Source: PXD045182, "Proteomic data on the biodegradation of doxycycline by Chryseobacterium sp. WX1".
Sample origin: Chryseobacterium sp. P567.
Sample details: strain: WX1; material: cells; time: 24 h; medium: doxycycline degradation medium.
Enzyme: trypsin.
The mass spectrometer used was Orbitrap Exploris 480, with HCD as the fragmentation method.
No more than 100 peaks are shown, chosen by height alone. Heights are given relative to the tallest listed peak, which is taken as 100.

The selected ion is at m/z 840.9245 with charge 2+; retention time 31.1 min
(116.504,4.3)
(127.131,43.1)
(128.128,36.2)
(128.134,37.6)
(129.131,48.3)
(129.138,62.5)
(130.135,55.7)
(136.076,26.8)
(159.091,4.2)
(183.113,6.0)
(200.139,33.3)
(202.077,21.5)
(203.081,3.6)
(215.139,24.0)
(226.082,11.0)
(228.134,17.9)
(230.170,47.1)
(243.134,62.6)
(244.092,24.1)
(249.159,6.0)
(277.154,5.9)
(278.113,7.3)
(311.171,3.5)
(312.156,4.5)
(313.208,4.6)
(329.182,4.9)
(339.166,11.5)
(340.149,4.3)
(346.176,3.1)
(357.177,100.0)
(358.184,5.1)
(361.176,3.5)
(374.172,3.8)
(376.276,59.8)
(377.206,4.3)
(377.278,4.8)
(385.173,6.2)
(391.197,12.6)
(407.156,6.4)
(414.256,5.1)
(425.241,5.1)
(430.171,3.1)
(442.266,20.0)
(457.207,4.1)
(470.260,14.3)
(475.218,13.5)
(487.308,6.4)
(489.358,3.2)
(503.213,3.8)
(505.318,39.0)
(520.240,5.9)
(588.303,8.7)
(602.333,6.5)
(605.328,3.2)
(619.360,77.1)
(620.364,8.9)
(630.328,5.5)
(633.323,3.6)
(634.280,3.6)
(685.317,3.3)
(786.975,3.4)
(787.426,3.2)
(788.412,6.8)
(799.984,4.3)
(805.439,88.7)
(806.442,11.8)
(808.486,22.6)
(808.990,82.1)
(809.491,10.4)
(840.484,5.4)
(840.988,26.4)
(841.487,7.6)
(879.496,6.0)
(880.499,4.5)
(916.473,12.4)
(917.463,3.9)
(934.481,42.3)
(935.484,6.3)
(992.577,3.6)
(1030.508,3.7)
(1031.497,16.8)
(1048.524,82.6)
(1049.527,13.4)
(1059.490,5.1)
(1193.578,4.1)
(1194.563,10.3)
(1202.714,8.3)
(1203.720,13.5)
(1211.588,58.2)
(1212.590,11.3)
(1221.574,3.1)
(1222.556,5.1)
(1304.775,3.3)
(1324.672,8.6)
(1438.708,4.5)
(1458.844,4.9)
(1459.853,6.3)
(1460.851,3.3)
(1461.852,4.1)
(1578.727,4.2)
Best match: LENLYNEWNEK(+229.16)
Assignment confidence: 0.99
Other candidates: none
Theoretical neutral mass: 1679.8358 Da
Mass error: -0.8 ppm
Residues whose order the peaks leave open: L1-E2
Annotation:
- 127.131: reporter ion
- 128.128: reporter ion
- 128.134: reporter ion
- 129.131: reporter ion
- 129.138: reporter ion
- 130.135: reporter ion
- 136.076: Imm-Y
- 159.091: Imm-W
- 200.139: internal-NL-28
- 215.139: a2
- 226.082: internal-EN-18
- 228.134: internal-NL
- 230.170: whole tag
- 243.134: b2
- 244.092: internal-EN
- 249.159: internal-LY-28
- 277.154: internal-LY
- 278.113: internal-YN
- 329.182: a3
- 339.166: b3-18
- 340.149: b3-17
- 357.177: b3
- 358.184: b3 13C
- 376.276: y1
- 377.278: y1 13C
- 391.197: internal-NLY
- 407.156: internal-YNE
- 430.171: internal-NEW
- 442.266: a4
- 470.260: b4
- 487.308: y2-18
- 505.318: y2
- 520.240: internal-ENLY
- 602.333: y3-17
- 605.328: a5
- 619.360: y3
- 620.364: y3 13C
- 633.323: b5
- 787.426: y4-18
- 788.412: y4-17
- 805.439: y4
- 806.442: y4 13C
- 916.473: y5-18
- 917.463: y5-17
- 934.481: y5
- 935.484: y5 13C
- 1030.508: y6-18
- 1031.497: y6-17
- 1048.524: y6
- 1049.527: y6 13C
- 1193.578: y7-18
- 1194.563: y7-17
- 1211.588: y7
- 1212.590: y7 13C
- 1324.672: y8
- 1438.708: y9